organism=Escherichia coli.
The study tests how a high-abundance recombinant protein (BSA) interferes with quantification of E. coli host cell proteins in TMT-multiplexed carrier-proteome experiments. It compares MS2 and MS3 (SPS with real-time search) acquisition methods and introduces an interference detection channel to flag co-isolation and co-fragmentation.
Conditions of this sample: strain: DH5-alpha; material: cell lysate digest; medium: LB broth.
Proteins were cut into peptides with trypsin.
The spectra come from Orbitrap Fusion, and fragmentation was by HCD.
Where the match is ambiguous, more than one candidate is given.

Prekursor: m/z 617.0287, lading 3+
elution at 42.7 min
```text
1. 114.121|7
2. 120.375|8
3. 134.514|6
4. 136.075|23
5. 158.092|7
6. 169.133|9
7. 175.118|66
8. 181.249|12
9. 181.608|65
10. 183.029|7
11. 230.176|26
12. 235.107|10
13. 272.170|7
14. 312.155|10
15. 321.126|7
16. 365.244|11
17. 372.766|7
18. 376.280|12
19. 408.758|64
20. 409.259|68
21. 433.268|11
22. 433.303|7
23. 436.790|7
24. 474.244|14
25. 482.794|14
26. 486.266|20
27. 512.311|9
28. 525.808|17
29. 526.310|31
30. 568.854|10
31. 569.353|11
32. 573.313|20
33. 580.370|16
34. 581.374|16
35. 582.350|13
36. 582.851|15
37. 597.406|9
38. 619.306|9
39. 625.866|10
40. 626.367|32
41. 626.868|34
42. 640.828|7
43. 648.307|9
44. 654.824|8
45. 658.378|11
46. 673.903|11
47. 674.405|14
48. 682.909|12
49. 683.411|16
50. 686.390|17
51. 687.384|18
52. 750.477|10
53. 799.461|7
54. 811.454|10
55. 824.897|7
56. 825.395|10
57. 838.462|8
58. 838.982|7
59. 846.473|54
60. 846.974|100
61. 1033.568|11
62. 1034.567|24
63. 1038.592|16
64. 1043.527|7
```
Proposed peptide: [TMT6plex]-K[TMT6plex]NDFSISLPVDR
Probability correct: 98%
Modifications: a TMT 6/10/11-plex tag on the N-terminus and a TMT 6/10/11-plex tag on K1
Theoretical neutral mass: 1848.0511 Da
Precursor mass error: +7.1 ppm
Backbone bonds with an ion: 6 of 11
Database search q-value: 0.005
Species: Escherichia coli
Neutral mass: 1848.064 Da
Marked peaks: 175.118 (y1); 486.266 (y4); 686.390 (y6); 799.461 (y7); 1033.568 (y9); 408.758 (b3++); 525.808 (b5++); 582.350 (b6++); 625.866 (b7++); 158.092 (y1-NH3); 673.903 (b8-NH3++); 409.259 (b3++ isotope); 582.851 (b6++ isotope); 674.405 (b8-NH3++ isotope)